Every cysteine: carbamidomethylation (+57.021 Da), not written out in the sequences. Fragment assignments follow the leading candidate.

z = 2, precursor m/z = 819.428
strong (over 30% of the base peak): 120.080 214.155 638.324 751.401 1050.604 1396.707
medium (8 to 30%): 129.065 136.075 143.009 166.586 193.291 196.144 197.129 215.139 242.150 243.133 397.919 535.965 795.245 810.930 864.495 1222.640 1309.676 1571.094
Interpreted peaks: y6 = 638.324 | y7 +I = 751.401 | y8 +I = 864.495 | y10 +SV = 1050.604 | y12 +GN[Deamidated] = 1222.640 | y13 +S = 1309.676 | y14 +S = 1396.707 | b2 +QI = 242.150 | a2 = 214.155 | Y immonium = 136.075
Interpretation: QISSGN[Deamidated]SVIIGTAYAR
Estimated probability: 90%
Elemental formula: C70H116N20O25
Cleavages seen: 7 of 15
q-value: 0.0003
Source protein: Carboxypeptidase regulatory-like domain-containing protein (SAMN05444388_104406, A0A1M5N398)
Residues: 275-290
Observed mass: 1636.841 Da
Order not fixed by the main ion series: Q1-I2, G5-N6, S7-V8, G11-R16

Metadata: The sample comes from Flavobacterium johnsoniae. Experimental condition: strain: CJ1827 (streptomycin-resistant derivative of ATCC 17061); material: cell lysate; medium: Casitone Yeast Extract (CYE); extract: anti-GFP co-immunoprecipitation after DSSO cross-linking. For digestion, trypsin was used. The instrument was Q Exactive Plus. Note that fragments of known charge are reported as if singly charged.